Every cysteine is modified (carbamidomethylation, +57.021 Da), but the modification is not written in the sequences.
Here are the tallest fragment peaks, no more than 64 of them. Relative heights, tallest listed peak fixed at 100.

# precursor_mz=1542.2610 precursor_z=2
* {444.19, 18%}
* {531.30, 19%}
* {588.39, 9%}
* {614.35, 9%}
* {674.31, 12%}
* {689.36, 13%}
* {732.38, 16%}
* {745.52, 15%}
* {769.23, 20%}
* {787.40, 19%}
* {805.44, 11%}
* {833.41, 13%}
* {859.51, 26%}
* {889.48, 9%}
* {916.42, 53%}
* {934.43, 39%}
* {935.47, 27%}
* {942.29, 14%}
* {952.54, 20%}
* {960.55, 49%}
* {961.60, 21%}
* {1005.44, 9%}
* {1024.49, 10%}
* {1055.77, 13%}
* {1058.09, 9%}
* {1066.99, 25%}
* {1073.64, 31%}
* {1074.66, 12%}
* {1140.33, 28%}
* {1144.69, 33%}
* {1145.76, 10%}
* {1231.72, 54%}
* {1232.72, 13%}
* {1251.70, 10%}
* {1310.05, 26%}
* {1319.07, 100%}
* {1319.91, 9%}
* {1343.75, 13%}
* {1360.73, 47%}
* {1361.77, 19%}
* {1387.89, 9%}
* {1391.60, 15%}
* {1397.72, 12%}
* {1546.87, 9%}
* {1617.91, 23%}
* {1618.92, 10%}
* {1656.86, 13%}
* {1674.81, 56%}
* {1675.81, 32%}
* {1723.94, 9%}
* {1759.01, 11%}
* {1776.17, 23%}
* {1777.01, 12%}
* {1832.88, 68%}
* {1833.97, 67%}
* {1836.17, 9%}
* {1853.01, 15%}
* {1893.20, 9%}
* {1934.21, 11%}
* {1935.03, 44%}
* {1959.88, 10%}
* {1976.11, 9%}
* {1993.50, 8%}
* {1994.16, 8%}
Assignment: TTSGTPFLFPTTGTGAWESALTNTLSPGDR, probability 0.99
Modifications: none; Elemental formula: C136H207N35O47; Precursor mass error: +6.2 ppm; Intensity explained: 69%; Bond coverage: 17 of 29; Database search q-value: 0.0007
Peak assignments: 444.19 is y4, 531.30 is y5, 674.31 is b7-H2O, 745.52 is y7, 787.40 is b8-H2O, 805.44 is b8, 859.51 is y8, 934.43 is b9-H2O, 935.47 is b9-H2O M+1, 952.54 is b9, 960.55 is y9, 961.60 is y9 M+1, 1073.64 is y10, 1074.66 is y10 M+1, 1140.33 is y22²⁺, 1144.69 is y11, 1145.76 is y11 M+1, 1231.72 is y12, 1232.72 is y12 M+1, 1251.70 is b12, 1319.07 is y25²⁺, 1343.75 is y13-NH3, 1360.73 is y13, 1361.77 is y13 M+1, 1397.72 is y27²⁺, 1546.87 is y14, 1617.91 is y15, 1618.92 is y15 M+1, 1656.86 is y16-H2O, 1674.81 is y16, 1675.81 is y16 M+1, 1723.94 is b17, 1832.88 is y18, 1833.97 is y18 M+1, 1853.01 is b18

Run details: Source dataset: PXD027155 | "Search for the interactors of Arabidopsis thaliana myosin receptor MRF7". Organism of origin: Arabidopsis thaliana. Experimental condition: strain: Col-0; material: whole seedlings; genotype: overexpression of GFP-MRF7; treatment: GFP-Trap pull-down; time: 2 weeks; medium: half-strength MS agar; extract: GFP-Trap co-immunoprecipitate, in-gel trypsin digest. Proteins were digested with trypsin. Fragmentation by CID; spectra measured on LTQ Orbitrap Velos. Fragment m/z values are accurate only to about 0.5.